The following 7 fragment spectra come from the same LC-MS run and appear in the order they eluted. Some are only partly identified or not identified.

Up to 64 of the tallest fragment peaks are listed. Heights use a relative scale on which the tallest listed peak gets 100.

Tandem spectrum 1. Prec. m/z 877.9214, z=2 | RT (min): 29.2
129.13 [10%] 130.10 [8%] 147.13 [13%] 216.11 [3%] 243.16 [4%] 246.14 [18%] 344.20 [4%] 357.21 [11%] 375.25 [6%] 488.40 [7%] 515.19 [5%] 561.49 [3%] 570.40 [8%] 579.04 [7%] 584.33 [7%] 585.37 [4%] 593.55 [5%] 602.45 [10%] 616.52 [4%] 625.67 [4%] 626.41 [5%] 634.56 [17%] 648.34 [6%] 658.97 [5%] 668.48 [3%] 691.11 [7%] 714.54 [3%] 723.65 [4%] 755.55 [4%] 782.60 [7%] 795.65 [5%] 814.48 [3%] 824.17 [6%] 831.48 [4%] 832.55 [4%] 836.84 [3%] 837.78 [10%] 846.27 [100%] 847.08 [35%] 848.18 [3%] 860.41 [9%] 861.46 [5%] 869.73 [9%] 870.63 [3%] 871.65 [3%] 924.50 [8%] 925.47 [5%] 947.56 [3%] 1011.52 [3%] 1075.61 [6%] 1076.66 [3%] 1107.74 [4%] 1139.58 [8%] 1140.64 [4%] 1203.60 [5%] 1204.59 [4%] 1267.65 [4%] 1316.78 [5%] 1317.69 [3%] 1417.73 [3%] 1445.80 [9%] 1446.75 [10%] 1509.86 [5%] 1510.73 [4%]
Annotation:
* 147.13 = y1 +K
* 246.14 = y2 +V
* 375.25 = y3 +E
* 488.40 = y4 +L
* 616.52 = y5 +Q
* 831.48 = y7 +SQ
* 1107.74 = y9 +FE
* 648.34 = b5
* 924.50 = b7 +FE
* 1011.52 = b8 +S
* 1139.58 = b9 +Q
* 570.40 = b9^2
* 1267.65 = b10 +Q
* 634.56 = b10^2
* 1509.86 = b12 +LE
* 129.13 = y1-18
* 357.21 = y3-18
* 814.48 = y7-17
* 869.73 = parent-17^2
* 925.47 = b7 13C
* 1140.64 = b9 13C
* 1510.73 = b12 13C
Proposed peptide: TM(ox)RQDFESQQLEVK (99%)

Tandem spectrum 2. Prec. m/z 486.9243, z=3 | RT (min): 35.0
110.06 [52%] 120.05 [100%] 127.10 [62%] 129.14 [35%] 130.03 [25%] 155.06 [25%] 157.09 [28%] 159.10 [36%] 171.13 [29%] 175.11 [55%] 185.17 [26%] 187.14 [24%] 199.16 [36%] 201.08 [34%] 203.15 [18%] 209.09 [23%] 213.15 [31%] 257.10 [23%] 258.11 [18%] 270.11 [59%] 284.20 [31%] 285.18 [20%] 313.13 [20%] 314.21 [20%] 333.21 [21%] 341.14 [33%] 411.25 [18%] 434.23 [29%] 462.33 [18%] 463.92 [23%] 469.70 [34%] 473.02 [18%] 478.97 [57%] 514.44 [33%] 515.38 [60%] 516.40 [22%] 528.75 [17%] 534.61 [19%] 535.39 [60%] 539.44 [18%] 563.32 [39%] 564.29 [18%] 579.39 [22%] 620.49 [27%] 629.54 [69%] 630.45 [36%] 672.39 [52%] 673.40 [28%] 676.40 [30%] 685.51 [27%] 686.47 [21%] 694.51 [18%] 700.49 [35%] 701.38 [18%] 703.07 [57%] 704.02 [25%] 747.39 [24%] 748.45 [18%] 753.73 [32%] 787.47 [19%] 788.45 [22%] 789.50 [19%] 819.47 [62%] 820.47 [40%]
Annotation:
* 175.11 = y1 +R
* 333.21 = y3 +AS
* 462.33 = y4 +E
* 563.32 = y5 +T
* 676.40 = y6 +L
* 747.39 = y7 +A
* 694.51 = y13^2
* 201.08 = b2 +AE
* 314.21 = b3 +I
* 157.09 = y1-18
* 564.29 = y5 13C
Proposed peptide: AEIAQQAALTEASR (99%)

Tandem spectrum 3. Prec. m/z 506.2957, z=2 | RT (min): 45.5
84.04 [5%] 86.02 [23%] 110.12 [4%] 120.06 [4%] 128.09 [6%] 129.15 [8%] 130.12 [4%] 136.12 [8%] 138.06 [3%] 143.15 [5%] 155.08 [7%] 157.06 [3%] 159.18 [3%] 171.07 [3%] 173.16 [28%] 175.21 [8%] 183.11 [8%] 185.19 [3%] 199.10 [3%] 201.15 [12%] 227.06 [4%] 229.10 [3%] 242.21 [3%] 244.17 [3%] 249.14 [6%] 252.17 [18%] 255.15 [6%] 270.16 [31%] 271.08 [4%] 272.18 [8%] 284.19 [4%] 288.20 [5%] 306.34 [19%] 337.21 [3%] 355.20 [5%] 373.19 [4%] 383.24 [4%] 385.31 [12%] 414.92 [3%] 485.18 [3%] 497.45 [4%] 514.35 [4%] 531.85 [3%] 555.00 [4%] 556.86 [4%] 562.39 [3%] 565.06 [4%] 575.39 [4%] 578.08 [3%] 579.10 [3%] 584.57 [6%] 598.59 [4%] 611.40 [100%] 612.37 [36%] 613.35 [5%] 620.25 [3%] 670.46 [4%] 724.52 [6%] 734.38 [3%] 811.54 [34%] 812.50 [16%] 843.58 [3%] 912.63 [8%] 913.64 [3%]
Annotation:
* 175.21 = y1 +R
* 272.18 = y2 +P
* 385.31 = y3 +I
* 514.35 = y4 +E
* 611.40 = y5 +P
* 306.34 = y5^2
* 724.52 = y6 +I
* 811.54 = y7 +S
* 912.63 = y8 +T
* 201.15 = b2 +VT
* 288.20 = b3 +S
* 255.15 = y2-17
* 183.11 = b2-18
* 270.16 = b3-18
* 383.24 = b4-18
* 173.16 = a2
* 86.02 = immonium L/I
* 612.37 = y5 13C
* 812.50 = y7 13C
* 913.64 = y8 13C
Proposed peptide: VTSIPEIPR (99%)

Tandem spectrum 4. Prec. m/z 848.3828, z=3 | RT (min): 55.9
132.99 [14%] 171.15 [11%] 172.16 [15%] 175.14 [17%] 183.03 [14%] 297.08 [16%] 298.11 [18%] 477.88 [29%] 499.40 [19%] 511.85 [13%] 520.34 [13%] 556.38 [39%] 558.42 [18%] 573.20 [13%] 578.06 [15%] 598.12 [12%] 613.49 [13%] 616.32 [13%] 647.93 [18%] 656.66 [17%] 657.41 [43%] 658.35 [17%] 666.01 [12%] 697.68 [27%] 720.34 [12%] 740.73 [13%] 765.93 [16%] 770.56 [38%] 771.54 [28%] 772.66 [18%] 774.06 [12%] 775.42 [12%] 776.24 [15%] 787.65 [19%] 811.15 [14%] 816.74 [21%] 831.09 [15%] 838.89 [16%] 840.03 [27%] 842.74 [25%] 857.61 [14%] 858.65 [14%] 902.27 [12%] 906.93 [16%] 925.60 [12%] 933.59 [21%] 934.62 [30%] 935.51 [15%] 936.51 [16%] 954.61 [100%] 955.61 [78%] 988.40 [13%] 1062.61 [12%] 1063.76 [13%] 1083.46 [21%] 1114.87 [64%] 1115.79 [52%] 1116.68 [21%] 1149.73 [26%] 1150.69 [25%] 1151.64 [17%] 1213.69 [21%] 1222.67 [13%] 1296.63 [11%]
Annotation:
* 175.14 = y1 +R
* 499.40 = y4 +PLN
* 556.38 = y5 +G
* 657.41 = y6 +T
* 770.56 = y7 +L
* 857.61 = y8 +S
* 954.61 = y9 +P
* 477.88 = y9^2
* 1213.69 = y11 +VC(cam)
* 666.01 = b12^2
* 613.49 = b11-18^2
* 1062.61 = b20-18^2
* 172.16 = a2
* 1114.87 = y20^2 or y10
* 842.74 = parent-18^3
* 658.35 = y6 13C
* 955.61 = y9 13C
Proposed peptide: QADPMM(ox)TEHDASVC(cam)PSLTGPLNR (45%) or QADPM(ox)MTEHDASVC(cam)PSLTGPLNR (45%)

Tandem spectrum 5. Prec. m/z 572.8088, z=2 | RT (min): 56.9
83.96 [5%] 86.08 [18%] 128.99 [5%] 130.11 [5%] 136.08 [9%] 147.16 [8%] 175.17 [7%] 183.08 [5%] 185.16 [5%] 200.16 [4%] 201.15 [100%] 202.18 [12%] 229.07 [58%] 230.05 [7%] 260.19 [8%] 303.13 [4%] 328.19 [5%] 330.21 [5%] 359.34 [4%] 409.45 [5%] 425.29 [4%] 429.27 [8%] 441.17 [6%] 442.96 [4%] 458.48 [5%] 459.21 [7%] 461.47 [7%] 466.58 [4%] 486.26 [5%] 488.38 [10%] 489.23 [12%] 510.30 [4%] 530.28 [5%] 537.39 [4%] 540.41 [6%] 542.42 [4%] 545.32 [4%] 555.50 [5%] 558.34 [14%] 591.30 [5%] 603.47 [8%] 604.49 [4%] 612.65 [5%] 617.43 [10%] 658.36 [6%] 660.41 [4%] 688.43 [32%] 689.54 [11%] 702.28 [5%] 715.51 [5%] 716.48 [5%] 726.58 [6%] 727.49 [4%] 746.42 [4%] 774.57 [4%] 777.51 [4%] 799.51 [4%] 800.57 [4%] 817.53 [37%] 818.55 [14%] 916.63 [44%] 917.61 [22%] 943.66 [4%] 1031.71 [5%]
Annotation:
* 147.16 = y1 +K
* 260.19 = y2 +I
* 359.34 = y3 +V
* 488.38 = y4 +E
* 617.43 = y5 +E
* 688.43 = y6 +A
* 817.53 = y7 +E
* 916.63 = y8 +V
* 229.07 = b2 +DI
* 328.19 = b3 +V
* 799.51 = y7-18
* 510.30 = b5-18
* 201.15 = a2
* 429.27 = a4
* 86.08 = immonium L/I
* 689.54 = y6 13C
* 818.55 = y7 13C
* 917.61 = y8 13C
Proposed peptide: DIVEAEEVIK (99%)

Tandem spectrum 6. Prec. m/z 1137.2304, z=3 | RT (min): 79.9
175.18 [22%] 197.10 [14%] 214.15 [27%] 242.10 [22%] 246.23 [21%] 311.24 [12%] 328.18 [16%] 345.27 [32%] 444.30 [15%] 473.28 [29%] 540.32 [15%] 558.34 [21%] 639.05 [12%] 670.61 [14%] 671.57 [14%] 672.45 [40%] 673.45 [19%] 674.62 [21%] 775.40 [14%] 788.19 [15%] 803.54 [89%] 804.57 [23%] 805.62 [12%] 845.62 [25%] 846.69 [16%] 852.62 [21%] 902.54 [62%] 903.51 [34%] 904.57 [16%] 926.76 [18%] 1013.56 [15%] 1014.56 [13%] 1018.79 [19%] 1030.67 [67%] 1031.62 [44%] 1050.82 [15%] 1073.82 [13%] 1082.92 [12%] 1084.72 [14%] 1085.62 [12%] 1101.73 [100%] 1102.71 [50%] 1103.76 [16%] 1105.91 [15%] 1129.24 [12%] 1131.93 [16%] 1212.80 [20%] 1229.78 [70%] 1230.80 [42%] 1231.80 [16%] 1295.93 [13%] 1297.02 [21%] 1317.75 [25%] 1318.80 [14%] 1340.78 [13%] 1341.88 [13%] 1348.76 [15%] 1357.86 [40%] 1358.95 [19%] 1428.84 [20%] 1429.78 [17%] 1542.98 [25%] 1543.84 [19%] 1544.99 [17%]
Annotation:
* 175.18 = y1 +R
* 246.23 = y2 +A
* 345.27 = y3 +V
* 444.30 = y4 +V
* 558.34 = y5 +N
* 672.45 = y6 +N
* 803.54 = y7 +M
* 902.54 = y8 +V
* 1030.67 = y9 +Q
* 1101.73 = y10 +A
* 1229.78 = y11 +Q
* 1357.86 = y12 +Q
* 1428.84 = y13 +A
* 1542.98 = y14 +N
* 845.62 = y15^2 +F
* 1297.02 = y23^2
* 242.10 = b2 +QL
* 328.18 = y3-17
* 1013.56 = y9-17
* 1084.72 = y10-17
* 1340.78 = y12-17
* 311.24 = b3-18
* 1348.76 = b12-17
* 214.15 = a2
* 540.32 = b5-17 or y5-18
* 673.45 = y6 13C
* 804.57 = y7 13C
* 903.51 = y8 13C
* 1031.62 = y9 13C
* 1102.71 = y10 13C
* 1230.80 = y11 13C
* 1341.88 = y12-17 13C
* 1358.95 = y12 13C
* 1429.78 = y13 13C
* 1543.84 = y14 13C
Proposed peptide: QLSVEM(ox)NPHLEALNQFNAQQAQVMNNVVAR (99%)

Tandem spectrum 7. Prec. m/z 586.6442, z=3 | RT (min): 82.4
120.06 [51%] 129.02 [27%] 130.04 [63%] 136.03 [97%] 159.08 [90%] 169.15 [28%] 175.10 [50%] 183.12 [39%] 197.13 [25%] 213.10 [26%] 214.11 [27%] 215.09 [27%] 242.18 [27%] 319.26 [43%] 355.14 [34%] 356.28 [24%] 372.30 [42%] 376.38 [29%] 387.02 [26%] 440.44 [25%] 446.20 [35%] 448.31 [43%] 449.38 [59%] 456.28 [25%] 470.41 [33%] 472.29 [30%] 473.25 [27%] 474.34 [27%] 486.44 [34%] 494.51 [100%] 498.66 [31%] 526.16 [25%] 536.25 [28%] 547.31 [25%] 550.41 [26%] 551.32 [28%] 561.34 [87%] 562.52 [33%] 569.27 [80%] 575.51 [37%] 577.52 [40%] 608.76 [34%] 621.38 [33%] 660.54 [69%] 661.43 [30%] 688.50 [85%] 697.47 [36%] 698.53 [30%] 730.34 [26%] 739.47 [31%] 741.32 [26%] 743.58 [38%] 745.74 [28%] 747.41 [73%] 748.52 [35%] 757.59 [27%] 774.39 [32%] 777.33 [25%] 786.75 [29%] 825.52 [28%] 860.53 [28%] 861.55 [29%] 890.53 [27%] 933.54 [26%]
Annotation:
* 175.10 = y1 +R
* 319.26 = y3 +GS
* 448.31 = y4 +E
* 561.34 = y5 +L
* 660.54 = y6 +V
* 747.41 = y7 +S
* 933.54 = y8 +W
* 242.18 = b2 +QI
* 355.14 = b3 +L
* 825.52 = b9
* 730.34 = y7-17
* 214.11 = a2
* 551.32 = b6-17 or y10-18^2
* 159.08 = immonium W
* 562.52 = y5 13C
* 661.43 = y6 13C
* 748.52 = y7 13C
Proposed peptide: QILVGGAADWSVLEGSR (99%)

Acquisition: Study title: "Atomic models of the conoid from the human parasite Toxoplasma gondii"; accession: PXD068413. Origin (species): Toxoplasma gondii. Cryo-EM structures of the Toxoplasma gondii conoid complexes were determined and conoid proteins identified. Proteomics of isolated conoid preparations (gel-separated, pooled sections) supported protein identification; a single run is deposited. Proteins were cut into peptides with trypsin. Measurements were performed with Orbitrap Eclipse as the instrument. Fragment tolerance: 0.5 m/z.